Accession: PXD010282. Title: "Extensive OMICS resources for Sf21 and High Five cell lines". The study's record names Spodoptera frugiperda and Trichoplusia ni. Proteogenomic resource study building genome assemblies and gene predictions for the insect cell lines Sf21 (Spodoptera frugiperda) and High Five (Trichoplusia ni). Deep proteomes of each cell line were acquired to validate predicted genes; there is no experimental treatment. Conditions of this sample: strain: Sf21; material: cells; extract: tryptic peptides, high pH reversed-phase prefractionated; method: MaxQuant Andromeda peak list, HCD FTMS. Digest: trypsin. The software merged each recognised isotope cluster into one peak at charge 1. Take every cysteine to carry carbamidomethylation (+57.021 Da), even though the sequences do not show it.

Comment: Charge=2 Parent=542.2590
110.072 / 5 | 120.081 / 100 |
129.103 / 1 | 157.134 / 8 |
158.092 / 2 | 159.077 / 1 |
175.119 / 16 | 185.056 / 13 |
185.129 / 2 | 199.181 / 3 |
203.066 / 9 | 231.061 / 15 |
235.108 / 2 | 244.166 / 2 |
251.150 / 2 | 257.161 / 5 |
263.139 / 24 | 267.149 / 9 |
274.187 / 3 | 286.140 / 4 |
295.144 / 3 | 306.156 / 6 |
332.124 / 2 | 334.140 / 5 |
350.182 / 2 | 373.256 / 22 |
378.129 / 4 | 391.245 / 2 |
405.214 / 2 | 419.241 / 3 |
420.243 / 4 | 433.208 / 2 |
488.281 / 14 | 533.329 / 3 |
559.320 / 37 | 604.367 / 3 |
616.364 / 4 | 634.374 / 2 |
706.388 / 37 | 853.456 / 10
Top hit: DDFFADVVR
Certainty: almost certain
Mods: none | Molecular formula: C49H70N12O16 | Monoisotopic mass: 1082.5033 Da | Mass error: +0.2 ppm | Cleavages seen: 7 of 8 | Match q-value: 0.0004 | Stretches of unproven order: none
Fragment assignments: {"175.12": "y1", "274.19": "y2", "373.26": "y3", "488.28": "y4", "559.32": "y5", "706.39": "y6", "853.46": "y7", "231.06": "b2", "378.13": "b3", "158.09": "y1-NH3", "257.16": "y2-NH3", "203.07": "a2", "267.15": "internal FF-CO", "286.14": "internal ADV", "295.14": "internal FF", "334.14": "internal FAD", "433.21": "internal FADV", "120.08": "imm(F)"}